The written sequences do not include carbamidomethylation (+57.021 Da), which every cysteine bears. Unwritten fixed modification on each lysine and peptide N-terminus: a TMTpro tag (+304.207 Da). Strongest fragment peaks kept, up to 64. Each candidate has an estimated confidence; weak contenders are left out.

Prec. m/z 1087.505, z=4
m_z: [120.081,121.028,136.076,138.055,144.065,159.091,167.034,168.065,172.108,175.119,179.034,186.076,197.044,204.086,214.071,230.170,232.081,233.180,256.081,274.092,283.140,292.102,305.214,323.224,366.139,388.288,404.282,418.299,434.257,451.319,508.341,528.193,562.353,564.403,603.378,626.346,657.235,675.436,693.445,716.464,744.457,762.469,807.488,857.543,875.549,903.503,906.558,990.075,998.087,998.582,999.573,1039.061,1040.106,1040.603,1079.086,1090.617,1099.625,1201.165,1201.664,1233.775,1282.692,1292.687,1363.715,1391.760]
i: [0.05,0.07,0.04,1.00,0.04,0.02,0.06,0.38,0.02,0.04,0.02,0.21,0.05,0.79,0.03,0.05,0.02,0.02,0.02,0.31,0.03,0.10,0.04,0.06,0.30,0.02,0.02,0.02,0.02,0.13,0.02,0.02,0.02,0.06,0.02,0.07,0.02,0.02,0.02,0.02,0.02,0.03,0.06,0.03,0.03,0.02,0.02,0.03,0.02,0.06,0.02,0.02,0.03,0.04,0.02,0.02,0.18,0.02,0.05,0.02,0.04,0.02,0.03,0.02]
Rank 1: EVNDTLLVNELK with an N-glycan of about 2352 Da, composition not settled - 90%
What each peak is:
y1	451.319
y2	564.403
y3	693.445
y4	807.488
y5	906.558
y8	1233.775
b1	434.257
y3-H2O	675.436
HexNAc fragment oxonium	138.055
HexNAc fragment oxonium	144.065
HexNAc-2H2O oxonium	168.065
HexNAc-H2O oxonium	186.076
HexNAc oxonium	204.086
NeuAc-H2O oxonium	274.092
NeuAc oxonium	292.102
HexHexNAc oxonium	366.139
Hex2HexNAc oxonium	528.193
HexHexNAcNeuAc oxonium	657.235
Y0++	998.087
Y1++	1099.625
Y2++	1201.165
intact tag	305.214
Y2++ 13C	1201.664

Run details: The sample was sourced from Homo sapiens. Digestion of the proteins employed trypsin. The mass spectrometer used was Orbitrap Exploris 480, with HCD as the fragmentation method.